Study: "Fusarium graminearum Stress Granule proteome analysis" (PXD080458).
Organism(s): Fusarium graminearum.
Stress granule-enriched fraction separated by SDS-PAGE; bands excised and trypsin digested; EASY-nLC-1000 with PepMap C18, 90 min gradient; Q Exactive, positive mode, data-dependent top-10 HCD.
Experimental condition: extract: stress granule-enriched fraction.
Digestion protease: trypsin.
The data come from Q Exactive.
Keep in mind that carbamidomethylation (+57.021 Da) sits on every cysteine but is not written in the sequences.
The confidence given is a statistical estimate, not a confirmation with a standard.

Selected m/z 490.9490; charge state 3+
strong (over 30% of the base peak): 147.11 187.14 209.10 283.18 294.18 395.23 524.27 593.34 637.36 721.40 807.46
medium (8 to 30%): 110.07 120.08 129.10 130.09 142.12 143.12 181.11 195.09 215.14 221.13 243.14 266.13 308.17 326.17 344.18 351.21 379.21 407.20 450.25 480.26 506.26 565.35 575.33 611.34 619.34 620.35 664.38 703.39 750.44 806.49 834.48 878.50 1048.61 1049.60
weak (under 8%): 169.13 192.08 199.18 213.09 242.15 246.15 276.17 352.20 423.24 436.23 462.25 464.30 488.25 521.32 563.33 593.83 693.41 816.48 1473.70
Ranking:
* TIAHGLAGLLETFK 99%
Matched intensity: 83% | Bonds covered: 11 of 13 | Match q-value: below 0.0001 | Order not shown by the fragments: T1-I2, A3-H4
Assignments: 147.11 -> y1 | 294.18 -> y2 | 395.23 -> y3 | 524.27 -> y4 | 637.36 -> y5 | 750.44 -> y6 | 807.46 -> y7 | 878.50 -> y8 | 1048.61 -> y10 | 215.14 -> b2 | 423.24 -> b4 | 480.26 -> b5 | 593.34 -> b6 | 664.38 -> b7 | 721.40 -> b8 | 834.48 -> b9 | 129.10 -> y1-H2O | 130.09 -> y1-NH3 | 276.17 -> y2-H2O | 506.26 -> y4-H2O | 619.34 -> y5-H2O | 462.25 -> b5-H2O | 575.33 -> b6-H2O | 703.39 -> b8-H2O | 352.20 -> b8-H2O^2+ | 816.48 -> b9-H2O | 187.14 -> a2 | 565.35 -> a6 | 693.41 -> a8 | 806.49 -> a9 | 181.11 -> int AH-CO | 195.09 -> int HG | 209.10 -> int AH | 242.15 -> int GLA | 243.14 -> int LE | 266.13 -> int AHG | 308.17 -> int HGL | 326.17 -> int LET-H2O | 344.18 -> int LET | 379.21 -> int IAHG | 110.07 -> Imm-H | 120.08 -> Imm-F